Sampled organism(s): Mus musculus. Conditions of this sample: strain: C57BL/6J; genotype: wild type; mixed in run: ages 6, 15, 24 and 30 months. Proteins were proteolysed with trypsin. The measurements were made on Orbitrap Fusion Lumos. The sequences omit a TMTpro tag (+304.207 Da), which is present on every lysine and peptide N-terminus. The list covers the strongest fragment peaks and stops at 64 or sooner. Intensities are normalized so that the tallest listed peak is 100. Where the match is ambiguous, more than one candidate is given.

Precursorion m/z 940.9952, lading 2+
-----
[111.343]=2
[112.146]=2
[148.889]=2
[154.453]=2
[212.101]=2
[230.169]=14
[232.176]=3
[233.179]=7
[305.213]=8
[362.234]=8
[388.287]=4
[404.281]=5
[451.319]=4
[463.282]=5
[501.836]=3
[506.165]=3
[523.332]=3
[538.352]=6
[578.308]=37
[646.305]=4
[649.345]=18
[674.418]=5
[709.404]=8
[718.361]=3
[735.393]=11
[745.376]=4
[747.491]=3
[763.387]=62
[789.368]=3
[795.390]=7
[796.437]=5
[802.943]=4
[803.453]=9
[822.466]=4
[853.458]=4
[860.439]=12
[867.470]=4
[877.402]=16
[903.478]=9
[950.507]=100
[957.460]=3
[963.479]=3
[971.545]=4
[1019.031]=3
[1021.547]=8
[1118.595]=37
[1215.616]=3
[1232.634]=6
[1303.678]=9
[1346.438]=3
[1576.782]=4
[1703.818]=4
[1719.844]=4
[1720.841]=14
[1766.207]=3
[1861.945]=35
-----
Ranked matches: {"GTDANPAPGSKEE": 0.99}
Modified residues: only the fixed ones; Precursor mass error: -0.8 ppm; Intensity explained: 65%; Cleavages seen: 12 of 12; Observed mass: 1879.976 Da
Interpreted peaks:
-----
[111.343]=2 = none
[112.146]=2 = none
[148.889]=2 = none
[154.453]=2 = none
[212.101]=2 = internal-NP
[230.169]=14 = none
[232.176]=3 = none
[233.179]=7 = none
[305.213]=8 = cleaved tag
[362.234]=8 = b1
[388.287]=4 = none
[404.281]=5 = none
[451.319]=4 = none
[463.282]=5 = b2
[501.836]=3 = none
[506.165]=3 = none
[523.332]=3 = none
[538.352]=6 = none
[578.308]=37 = b3
[646.305]=4 = none
[649.345]=18 = b4
[674.418]=5 = none
[709.404]=8 = y3
[718.361]=3 = none
[735.393]=11 = a5
[745.376]=4 = b5-H2O
[747.491]=3 = none
[763.387]=62 = b5
[789.368]=3 = none
[795.390]=7 = none
[796.437]=5 = y4
[802.943]=4 = b11^2
[803.453]=9 = internal-PGSKE
[822.466]=4 = none
[853.458]=4 = y5
[860.439]=12 = b6
[867.470]=4 = b12^2
[877.402]=16 = none
[903.478]=9 = none
[950.507]=100 = y6
[957.460]=3 = none
[963.479]=3 = none
[971.545]=4 = none
[1019.031]=3 = none
[1021.547]=8 = y7
[1118.595]=37 = y8
[1215.616]=3 = y9-NH3
[1232.634]=6 = y9
[1303.678]=9 = y10
[1346.438]=3 = none
[1576.782]=4 = none
[1703.818]=4 = none
[1719.844]=4 = none
[1720.841]=14 = none
[1766.207]=3 = none
[1861.945]=35 = none
-----